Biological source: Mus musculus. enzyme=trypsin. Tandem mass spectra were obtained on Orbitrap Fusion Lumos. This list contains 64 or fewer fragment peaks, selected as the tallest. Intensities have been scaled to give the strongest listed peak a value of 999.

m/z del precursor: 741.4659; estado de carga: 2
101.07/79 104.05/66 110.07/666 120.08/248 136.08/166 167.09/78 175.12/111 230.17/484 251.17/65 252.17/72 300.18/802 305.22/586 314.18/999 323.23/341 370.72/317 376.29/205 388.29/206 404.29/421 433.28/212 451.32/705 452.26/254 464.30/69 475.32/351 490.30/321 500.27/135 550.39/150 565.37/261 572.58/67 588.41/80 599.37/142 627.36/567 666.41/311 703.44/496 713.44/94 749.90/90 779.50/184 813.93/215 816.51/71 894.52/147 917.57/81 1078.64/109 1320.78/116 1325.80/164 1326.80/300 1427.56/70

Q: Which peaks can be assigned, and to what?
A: 451.32 y1 +K[TMTpro]; 565.37 y2 +N; 666.41 y3 +T; 779.50 y4 +L; 894.52 y5 +D; 1078.64 y7 +AI; 404.29 b1 +[TMTpro]-V; 475.32 b2 +A; 588.41 b3 +I; 703.44 b4 +D; 816.51 b5 +L; 917.57 b6 +T; 376.29 a1; 305.22 tag ion

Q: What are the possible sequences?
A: [TMTpro]-VAIDLTNK[TMTpro] (prob. 99%)